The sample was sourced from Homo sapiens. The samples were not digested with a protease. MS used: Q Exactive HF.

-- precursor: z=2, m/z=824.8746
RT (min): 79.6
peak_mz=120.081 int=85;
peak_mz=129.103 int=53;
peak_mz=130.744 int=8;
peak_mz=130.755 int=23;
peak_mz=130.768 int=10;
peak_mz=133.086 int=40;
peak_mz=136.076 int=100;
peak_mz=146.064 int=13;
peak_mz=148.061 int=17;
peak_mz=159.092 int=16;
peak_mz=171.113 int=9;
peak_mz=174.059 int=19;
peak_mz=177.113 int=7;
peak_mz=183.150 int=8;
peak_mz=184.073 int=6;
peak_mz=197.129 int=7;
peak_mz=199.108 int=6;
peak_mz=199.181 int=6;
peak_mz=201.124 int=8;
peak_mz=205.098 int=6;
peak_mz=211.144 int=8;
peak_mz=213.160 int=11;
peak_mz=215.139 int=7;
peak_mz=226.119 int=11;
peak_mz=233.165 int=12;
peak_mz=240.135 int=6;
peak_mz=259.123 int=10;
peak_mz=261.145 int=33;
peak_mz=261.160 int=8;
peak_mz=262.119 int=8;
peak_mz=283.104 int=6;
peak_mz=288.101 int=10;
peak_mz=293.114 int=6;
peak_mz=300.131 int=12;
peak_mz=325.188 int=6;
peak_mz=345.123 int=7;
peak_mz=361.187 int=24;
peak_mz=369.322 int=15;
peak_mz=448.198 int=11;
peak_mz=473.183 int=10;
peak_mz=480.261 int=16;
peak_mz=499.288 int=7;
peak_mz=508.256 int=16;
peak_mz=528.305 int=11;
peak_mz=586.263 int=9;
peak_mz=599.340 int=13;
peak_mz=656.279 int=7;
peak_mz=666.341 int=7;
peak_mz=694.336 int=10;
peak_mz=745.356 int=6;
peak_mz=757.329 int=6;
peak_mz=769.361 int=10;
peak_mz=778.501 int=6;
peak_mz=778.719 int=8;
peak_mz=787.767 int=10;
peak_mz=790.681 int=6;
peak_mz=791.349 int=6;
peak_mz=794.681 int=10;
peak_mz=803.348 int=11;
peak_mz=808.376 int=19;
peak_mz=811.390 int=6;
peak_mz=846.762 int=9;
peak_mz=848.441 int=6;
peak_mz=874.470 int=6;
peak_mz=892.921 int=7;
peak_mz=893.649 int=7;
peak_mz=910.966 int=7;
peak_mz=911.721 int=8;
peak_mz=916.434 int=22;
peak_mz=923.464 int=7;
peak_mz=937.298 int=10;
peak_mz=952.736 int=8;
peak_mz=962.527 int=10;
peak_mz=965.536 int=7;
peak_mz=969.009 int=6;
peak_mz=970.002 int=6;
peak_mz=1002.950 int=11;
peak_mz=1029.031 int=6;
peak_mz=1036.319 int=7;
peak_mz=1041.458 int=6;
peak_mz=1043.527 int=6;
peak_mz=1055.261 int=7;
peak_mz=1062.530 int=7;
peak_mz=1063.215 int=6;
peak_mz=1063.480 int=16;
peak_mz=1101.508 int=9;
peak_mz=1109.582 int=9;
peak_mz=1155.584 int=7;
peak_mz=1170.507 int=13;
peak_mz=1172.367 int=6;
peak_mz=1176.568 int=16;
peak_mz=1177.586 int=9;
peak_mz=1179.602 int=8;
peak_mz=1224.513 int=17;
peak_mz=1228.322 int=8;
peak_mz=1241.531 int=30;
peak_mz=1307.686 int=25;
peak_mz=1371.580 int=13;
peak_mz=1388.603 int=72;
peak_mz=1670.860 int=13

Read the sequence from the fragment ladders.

At charge 2+, a precursor m/z of 824.8746 gives a neutral mass of 1647.735 Da.

In the y series, reading runs from the C-terminus and begins at water plus a proton (19.018):
y1 148.061: +129.043 = E
y2 261.145: +113.084 = L/I
y(n) 745.356: +484.211 = residues left unassigned
y(n) 1063.480: +318.124 = residues left unassigned
y(n) 1176.568: +113.088 = L/I
What is left from the last y ion to MH+: 472.17 = residues left unassigned

b ladder, read from the N-terminal end, beginning with a proton (1.007):
b1 174.059: +173.052 = M with the terminal +42.01
b2 288.101: +114.042 = N
b3 345.123: +57.022 = G
b4 473.183: +128.060 = Q
b5 586.263: +113.080 = L/I
b7 757.329: +171.066 = possibly G + N (order not shown)
b9 1041.458: +284.129 = possibly F + H (order not shown)
b10 1170.507: +129.049 = E
b11 1241.531: +71.024 = A
b12 1388.603: +147.072 = F
What is left from the last b ion to MH+ less water: 242.13 = possibly E + L/I, or K + N (order not shown)

The complement of y 745.356 lies 147.06 from b 757.329: F
The complement of y 745.356 lies 137.06 from b 1041.458: H

Together the steps give (+42.01)-MNGQL(171.066 Da)FHEAFLE, with each open stretch written as its mass. L is written for L/I.

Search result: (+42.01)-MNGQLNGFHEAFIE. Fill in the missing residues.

171.066 = NG (calculated 171.064)
The peptide's calculated mass is 1647.735 Da.

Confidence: 99%
What each peak is:
120.081: immonium F
146.064: a1
148.061: y1
174.059: b1
261.145: y2
288.101: b2
300.131: internal-NGQ
345.123: b3
473.183: b4
586.263: b5
745.356: y6
757.329: b7
1041.458: b9
1063.480: y9
1170.507: b10
1176.568: y10
1224.513: b11-NH3
1241.531: b11
1371.580: b12-NH3
1388.603: b12